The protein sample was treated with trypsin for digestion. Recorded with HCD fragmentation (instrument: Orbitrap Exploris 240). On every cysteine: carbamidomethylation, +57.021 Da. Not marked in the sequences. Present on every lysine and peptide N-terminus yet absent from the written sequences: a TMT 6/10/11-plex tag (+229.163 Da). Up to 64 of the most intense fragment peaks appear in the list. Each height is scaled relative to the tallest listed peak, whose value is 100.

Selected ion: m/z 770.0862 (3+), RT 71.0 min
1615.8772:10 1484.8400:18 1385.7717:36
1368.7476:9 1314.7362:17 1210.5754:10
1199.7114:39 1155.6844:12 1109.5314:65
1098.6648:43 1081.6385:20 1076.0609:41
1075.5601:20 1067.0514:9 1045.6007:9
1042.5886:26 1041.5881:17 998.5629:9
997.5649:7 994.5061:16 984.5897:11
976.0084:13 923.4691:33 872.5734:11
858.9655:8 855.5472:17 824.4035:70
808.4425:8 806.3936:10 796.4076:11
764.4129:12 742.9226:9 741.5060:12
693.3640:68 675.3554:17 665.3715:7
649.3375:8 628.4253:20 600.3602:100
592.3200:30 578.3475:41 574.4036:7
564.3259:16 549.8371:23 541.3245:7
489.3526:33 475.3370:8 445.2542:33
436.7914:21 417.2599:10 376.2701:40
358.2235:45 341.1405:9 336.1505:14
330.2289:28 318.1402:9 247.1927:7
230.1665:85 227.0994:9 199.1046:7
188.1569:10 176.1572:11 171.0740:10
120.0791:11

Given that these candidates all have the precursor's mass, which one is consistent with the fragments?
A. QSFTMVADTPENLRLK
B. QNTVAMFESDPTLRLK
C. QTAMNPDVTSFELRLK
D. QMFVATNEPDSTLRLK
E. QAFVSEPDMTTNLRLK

(A)
Per candidate, the matched b and y ions number 24 for A, 3 for B, 3 for C, 3 for D and 5 for E.

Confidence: 99%
Annotation: 120.0791 immonium F, 199.1046 int. TP, 227.0994 int. PE, 230.1665 cleaved tag, 318.1402 int. SFT-H2O, 330.2289 a1, 336.1505 int. SFT, 341.1405 int. PEN, 358.2235 b1, 376.2701 y1, 417.2599 a2, 436.7914 y5 2+, 445.2542 b2, 489.3526 y2, 541.3245 y7-NH3 2+, 549.8371 y7 2+, 564.3259 a3, 592.3200 b3, 600.3602 y8 2+, 628.4253 y3-NH3, 665.3715 a4, 675.3554 b4-H2O, 693.3640 b4, 741.5060 y4-NH3, 742.9226 y11 2+, 764.4129 precursor-NH3 3+, 796.4076 a5, 806.3936 b5-H2O, 808.4425 y12 2+, 824.4035 b5, 855.5472 y5-NH3, 858.9655 y13 2+, 872.5734 y5, 923.4691 b6, 976.0084 y15 2+, 984.5897 y6-NH3, 994.5061 b7, 1081.6385 y7-NH3, 1098.6648 y7, 1109.5314 b8, 1199.7114 y8, 1210.5754 b9, 1314.7362 y9, 1368.7476 y10-NH3, 1385.7717 y10, 1484.8400 y11, 1615.8772 y12